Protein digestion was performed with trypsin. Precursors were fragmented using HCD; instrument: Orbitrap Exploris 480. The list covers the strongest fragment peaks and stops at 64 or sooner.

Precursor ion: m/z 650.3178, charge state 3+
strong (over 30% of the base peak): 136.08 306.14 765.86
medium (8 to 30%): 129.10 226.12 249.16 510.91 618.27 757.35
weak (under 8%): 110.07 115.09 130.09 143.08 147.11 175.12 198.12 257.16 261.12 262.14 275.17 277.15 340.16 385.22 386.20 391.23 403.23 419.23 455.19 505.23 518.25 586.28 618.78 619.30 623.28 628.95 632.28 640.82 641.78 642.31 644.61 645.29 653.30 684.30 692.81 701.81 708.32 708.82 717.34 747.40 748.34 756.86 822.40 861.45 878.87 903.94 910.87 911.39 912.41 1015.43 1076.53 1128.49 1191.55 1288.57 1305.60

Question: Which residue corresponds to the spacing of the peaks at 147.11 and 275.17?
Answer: Observed difference: 128.06. Matching residue: glutamine (Q). Residue mass: 128.06.

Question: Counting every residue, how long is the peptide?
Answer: 17 residues long.

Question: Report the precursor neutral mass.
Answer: 1947.932 Da = 3 × (m/z − 1.00728).

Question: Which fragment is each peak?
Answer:
115.09	a2
129.10	y1-H2O
130.09	y1-NH3
136.08	immonium Y
143.08	b2
147.11	y1
198.12	int(PQ-CO)
226.12	int(PQ)
249.16	int(YI-CO)
257.16	y2-H2O
275.17	y2
277.15	int(YI)
306.14	b3
340.16	int(PQN)
385.22	y3-H2O
386.20	y3-NH3
391.23	a4
403.23	y3
419.23	b4
455.19	int(PQND)
518.25	y4
619.30	y5
653.30	y11^2
708.32	y12-H2O^2
708.82	y12-NH3^2
717.34	y12^2
747.40	y6
756.86	y13-H2O^2
757.35	y13-NH3^2
765.86	y13^2
822.40	y14^2
861.45	y7
903.94	y15^2
1076.53	y9
1191.55	y10
1288.57	y11-NH3
1305.60	y11

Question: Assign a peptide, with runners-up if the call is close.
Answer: AAYIPQNDNTNKTDQQK
Match probability: 99%
Alternatives: none

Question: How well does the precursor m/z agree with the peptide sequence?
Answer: Calculated m/z: 650.3168; error: +1.5 ppm.

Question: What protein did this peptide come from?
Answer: Cell surface protein (BILFYP9_03248, A0A6N2WDJ3, Bacteroides intestinalis), residues 457 to 473; number of other genes with the same peptide: 6.